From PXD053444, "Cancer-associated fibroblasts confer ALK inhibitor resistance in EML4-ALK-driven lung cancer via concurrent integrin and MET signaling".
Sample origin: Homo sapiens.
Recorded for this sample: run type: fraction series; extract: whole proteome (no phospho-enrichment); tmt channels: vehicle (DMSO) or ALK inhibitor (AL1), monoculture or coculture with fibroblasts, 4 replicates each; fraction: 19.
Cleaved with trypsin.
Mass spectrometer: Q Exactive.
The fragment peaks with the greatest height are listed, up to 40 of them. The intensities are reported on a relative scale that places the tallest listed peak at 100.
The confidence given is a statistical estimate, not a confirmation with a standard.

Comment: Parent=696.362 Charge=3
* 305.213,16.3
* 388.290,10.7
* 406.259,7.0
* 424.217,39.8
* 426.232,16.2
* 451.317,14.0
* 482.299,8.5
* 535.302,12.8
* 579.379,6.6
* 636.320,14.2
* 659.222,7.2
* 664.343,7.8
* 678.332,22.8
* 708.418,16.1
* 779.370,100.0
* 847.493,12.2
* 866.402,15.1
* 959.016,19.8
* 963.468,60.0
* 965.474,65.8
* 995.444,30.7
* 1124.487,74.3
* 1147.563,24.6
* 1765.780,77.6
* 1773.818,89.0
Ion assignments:
| m/z | ion |
|---|---|
| 451.317 | y1 +K[TMTpro] |
| 579.379 | y2 +Q |
| 708.418 | y3 +E |
| 482.299 | y5++ +VR |
| 406.259 | b1 +[TMTpro]-T |
| 535.302 | b2 +E |
| 664.343 | b3 +E |
| 779.370 | b4 +D |
| 866.402 | b5 +S |
| 995.444 | b6 +E |
| 1124.487 | b7 +E |
| 847.493 | y4-NH3 |
| 305.213 | intact tag |
Candidate peptides:
  [TMTpro]-TEEDSEEVREQK[TMTpro] | confident
Theoretical neutral mass: 2086.0675 Da
Backbone bonds with an ion: 10 of 11
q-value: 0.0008
Protein: Hsp90 co-chaperone Cdc37 (CDC37, Q16543)
Species: Homo sapiens
Order taken from the database: V8-R9